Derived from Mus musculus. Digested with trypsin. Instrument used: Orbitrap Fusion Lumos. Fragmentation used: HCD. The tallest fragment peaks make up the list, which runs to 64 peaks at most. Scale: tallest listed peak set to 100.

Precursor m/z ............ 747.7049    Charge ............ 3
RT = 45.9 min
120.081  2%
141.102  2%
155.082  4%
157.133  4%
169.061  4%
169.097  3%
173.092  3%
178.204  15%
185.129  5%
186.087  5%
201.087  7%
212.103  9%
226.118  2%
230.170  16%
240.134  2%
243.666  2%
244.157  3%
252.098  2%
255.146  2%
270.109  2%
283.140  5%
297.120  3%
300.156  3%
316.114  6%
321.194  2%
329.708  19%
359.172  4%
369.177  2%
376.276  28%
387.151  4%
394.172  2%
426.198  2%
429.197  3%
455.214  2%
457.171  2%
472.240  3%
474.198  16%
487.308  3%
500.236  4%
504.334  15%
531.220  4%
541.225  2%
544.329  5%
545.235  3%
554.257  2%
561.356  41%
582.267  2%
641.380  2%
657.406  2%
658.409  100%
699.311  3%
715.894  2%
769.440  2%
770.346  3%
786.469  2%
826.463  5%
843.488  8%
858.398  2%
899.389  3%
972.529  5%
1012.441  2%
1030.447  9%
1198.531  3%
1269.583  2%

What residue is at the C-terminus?
Lysine (K).

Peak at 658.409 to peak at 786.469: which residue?
The separation is 128.060, consistent with glutamine (Q) at residue mass 128.059.

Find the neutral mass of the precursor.
2240.093 Da = 3 × (m/z − 1.00728).

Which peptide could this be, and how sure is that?
  LAEDAPNFDGPAAEGQPGQK[TMT6plex] (very high)

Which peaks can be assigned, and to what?
120.081 [imm F]; 141.102 [internal-AP-28]; 155.082 [internal-GP]; 157.133 [a2]; 169.097 [internal-AP]; 173.092 [internal-AE-28]; 185.129 [b2]; 186.087 [internal-GQ]; 201.087 [internal-AE]; 212.103 [internal-PN]; 226.118 [internal-QP]; 230.170 [cleaved tag]; 240.134 [internal-PAA]; 244.157 [y2-17^2]; 270.109 [internal-DGP]; 283.140 [internal-APN]; 316.114 [internal-AED]; 321.194 [y4-17^2]; 329.708 [y4^2]; 359.172 [internal-PNF]; 369.177 [internal-PAAE]; 376.276 [y1]; 387.151 [internal-AEDA]; 426.198 [internal-PAAEG]; 429.197 [b4]; 472.240 [a5]; 474.198 [internal-PNFD]; 487.308 [y2-17]; 500.236 [b5]; 504.334 [y2]; 531.220 [internal-PNFDG]; 544.329 [y3-17]; 554.257 [internal-PAAEGQ]; 561.356 [y3]; 641.380 [y4-17]; 658.409 [y4]; 769.440 [y5-17]; 786.469 [y5]; 826.463 [y6-17]; 843.488 [y6]; 858.398 [b8]; 972.529 [y7]; 1012.441 [b10-18]; 1030.447 [b10]; 1198.531 [b12]; 1269.583 [b13]

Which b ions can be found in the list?
b2, b4, b5, b8, b10, b12 and b13.

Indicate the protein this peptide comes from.
Eukaryotic translation initiation factor 4 gamma 2 (Eif4g2, Q62448), residues 139 to 158.